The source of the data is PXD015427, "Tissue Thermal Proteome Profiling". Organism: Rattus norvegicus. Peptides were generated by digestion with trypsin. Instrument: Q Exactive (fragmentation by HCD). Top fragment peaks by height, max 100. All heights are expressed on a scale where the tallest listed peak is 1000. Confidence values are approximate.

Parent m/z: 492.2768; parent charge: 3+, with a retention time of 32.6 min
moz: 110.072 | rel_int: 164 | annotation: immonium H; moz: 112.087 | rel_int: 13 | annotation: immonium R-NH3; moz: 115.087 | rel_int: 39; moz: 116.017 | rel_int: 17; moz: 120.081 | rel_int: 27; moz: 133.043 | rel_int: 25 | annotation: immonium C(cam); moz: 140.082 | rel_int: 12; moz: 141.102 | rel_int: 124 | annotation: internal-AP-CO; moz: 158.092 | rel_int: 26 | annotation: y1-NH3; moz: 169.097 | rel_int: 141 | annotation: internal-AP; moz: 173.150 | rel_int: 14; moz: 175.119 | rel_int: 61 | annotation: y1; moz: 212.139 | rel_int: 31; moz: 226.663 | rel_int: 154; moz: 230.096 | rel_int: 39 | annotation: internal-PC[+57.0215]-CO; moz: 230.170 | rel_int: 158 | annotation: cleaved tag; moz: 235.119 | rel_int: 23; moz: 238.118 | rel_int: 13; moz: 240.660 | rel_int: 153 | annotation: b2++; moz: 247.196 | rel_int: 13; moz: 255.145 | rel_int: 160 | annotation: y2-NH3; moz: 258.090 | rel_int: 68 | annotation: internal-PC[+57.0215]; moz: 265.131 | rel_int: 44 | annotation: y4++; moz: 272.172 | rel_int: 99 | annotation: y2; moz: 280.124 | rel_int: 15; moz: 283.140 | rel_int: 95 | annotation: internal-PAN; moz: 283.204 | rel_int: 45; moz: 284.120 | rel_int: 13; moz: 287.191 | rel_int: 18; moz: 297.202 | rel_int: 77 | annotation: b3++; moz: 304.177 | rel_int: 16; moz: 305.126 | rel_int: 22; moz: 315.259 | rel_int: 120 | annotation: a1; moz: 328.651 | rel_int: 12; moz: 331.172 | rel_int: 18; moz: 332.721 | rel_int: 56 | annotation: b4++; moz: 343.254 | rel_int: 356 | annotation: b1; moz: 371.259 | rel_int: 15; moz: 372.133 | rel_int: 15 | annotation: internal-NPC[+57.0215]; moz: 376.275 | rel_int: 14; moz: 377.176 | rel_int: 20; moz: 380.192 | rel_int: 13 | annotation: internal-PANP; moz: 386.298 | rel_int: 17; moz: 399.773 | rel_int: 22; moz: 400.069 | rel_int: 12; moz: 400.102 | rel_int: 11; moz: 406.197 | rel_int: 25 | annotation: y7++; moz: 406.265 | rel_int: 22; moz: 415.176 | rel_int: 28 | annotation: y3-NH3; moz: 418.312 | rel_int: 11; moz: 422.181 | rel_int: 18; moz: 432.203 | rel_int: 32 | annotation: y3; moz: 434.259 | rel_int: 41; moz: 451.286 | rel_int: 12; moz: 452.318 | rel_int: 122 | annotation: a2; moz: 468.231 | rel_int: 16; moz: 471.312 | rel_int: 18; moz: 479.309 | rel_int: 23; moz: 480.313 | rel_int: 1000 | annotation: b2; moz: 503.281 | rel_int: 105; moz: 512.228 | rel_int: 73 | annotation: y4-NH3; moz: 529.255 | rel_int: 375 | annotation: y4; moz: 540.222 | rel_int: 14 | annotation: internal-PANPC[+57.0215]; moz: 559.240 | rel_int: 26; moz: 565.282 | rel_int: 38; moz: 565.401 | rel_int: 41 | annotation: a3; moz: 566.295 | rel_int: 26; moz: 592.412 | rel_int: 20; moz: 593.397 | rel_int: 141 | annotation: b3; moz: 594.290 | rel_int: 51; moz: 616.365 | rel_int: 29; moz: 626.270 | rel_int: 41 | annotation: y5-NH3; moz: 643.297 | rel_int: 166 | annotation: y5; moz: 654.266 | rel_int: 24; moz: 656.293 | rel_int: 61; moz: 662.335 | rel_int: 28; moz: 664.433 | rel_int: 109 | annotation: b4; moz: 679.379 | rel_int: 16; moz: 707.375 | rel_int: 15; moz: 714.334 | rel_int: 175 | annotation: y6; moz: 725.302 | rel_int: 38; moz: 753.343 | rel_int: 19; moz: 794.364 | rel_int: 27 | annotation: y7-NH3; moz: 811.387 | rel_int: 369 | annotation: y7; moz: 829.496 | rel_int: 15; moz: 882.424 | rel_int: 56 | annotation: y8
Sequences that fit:
1. [+229.1629]-IHIAPANPC[+57.0215]PR [0.99]
Monoisotopic mass: 1473.8077 Da
Share of listed intensity explained: 79%
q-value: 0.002
From protein: Rho-GAP domain-containing protein (Arhgap30, A6JFZ1)
Protein's organism: Rattus norvegicus
Stretches of unproven order: none